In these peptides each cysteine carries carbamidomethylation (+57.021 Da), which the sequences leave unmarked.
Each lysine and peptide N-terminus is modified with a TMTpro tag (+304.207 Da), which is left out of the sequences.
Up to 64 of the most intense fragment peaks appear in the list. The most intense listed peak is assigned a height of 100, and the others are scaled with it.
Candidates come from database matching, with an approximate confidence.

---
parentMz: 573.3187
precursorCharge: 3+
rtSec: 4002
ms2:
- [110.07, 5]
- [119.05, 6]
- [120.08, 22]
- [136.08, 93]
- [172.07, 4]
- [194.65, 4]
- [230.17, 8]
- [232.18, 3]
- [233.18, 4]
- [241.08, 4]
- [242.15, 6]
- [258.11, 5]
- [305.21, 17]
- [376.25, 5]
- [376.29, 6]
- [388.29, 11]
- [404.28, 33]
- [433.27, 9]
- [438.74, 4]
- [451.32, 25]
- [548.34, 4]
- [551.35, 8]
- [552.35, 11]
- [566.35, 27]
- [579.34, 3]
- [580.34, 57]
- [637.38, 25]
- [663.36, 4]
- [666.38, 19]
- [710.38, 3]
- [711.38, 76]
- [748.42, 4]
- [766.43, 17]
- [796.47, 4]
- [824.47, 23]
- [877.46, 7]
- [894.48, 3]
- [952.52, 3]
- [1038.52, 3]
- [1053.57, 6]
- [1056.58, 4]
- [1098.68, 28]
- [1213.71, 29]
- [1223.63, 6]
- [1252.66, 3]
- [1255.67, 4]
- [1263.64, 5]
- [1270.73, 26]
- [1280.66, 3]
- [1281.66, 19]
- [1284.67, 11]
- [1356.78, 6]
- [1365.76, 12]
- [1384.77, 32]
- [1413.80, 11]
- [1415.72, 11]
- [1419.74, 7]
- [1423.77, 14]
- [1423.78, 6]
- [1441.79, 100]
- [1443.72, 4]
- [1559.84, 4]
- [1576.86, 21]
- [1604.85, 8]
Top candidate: AGFMLQEADK
Probability: 0.99
PTMs: only the fixed ones; Mass error: -1.3 ppm; Explained intensity: 36%; Bond coverage: 9 of 9; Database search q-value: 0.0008; Measured neutral mass: 1716.934 Da; Residues the ladder does not order: none
Identified fragments: 120.08 (immonium F) | 305.21 (whole tag) | 376.25 (b1) | 433.27 (b2) | 438.74 (y5-H2O(2+)) | 451.32 (y1) | 548.34 (y2-H2O) | 552.35 (a3) | 566.35 (y2) | 580.34 (b3) | 637.38 (y3) | 711.38 (b4) | 748.42 (y4-H2O) | 766.43 (y4) | 796.47 (a5) | 824.47 (b5) | 877.46 (y5-NH3) | 894.48 (y5) | 952.52 (b6)

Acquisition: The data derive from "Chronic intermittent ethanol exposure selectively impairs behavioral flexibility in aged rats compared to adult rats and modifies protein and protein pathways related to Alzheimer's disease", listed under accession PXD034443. The sample is from Rattus norvegicus. Sample details: material: hippocampus; time: aged (70 weeks old at start); tmt mix: ethanol gavage and water gavage rats; fraction: 6. Proteins were cut into peptides with trypsin. The instrument in this experiment was Q Exactive HF.